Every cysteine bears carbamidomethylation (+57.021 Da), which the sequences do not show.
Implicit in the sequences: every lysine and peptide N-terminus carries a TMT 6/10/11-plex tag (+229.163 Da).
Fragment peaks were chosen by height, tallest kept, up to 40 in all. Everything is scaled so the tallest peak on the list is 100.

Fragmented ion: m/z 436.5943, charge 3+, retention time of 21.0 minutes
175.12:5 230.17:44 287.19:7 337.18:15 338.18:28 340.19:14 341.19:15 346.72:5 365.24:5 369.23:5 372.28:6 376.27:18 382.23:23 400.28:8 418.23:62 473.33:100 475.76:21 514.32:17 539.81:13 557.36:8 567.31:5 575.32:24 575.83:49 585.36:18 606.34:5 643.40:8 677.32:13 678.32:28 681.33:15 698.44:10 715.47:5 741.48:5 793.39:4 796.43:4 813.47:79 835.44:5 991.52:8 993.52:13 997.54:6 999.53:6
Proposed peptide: GINAIDPK and a sodium ion in place of a proton (+21.982 Da), position not fixed by the fragments (confidence 0.90)
Neutral mass: 1306.761 Da
Annotated peaks:
473.33,y2
230.17,intact tag
376.27,y1
585.36,b4
514.32,b3
698.44,b5
400.28,b2
557.36,a4
287.19,b1
372.28,a2
835.44,b6

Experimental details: Species sampled: Arabidopsis thaliana. The sample: material: seedling. Digestion was done with trypsin. Setup: Q Exactive, HCD.